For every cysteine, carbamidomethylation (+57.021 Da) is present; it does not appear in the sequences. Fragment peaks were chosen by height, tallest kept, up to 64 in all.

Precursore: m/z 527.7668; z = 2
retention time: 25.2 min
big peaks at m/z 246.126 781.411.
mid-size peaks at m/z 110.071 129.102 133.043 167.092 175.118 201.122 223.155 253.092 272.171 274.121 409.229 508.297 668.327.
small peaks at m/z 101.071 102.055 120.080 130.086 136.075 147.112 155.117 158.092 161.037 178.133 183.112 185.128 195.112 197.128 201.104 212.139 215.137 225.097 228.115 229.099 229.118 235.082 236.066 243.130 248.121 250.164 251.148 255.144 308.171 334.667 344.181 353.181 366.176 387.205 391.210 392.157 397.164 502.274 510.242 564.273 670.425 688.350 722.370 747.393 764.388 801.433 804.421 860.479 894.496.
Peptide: CILCVHPR
ID confidence: 99%
PTMs: only the fixed ones | Elemental formula: C44H75N15O11S2 | Mass error: -2.0 ppm | Share of listed intensity explained: 58% | From protein: Protein RRP5 homolog (PDCD11, Q14690) | Species: Homo sapiens | Precursor neutral mass: 1053.519 Da | Order not fixed by the main ion series: none
Peak identities: 175.12 y1, 272.17 y2, 409.23 y3, 508.30 y4, 668.33 y5, 334.67 y5++, 781.41 y6, 391.21 y6++, 894.50 y7, 274.12 b2, 387.21 b3, 158.09 y1-NH3, 255.14 y2-NH3, 764.39 y6-NH3, 133.04 a1, 246.13 a2, 397.16 int(CVH), 110.07 immonium H

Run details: The biological material was derived from Homo sapiens. Experimental condition: run type: fraction series; strain: MHCC97H; material: cells; health: hepatocellular carcinoma; method: Q Exactive, data-dependent LC-MS/MS. Dissociation method: HCD.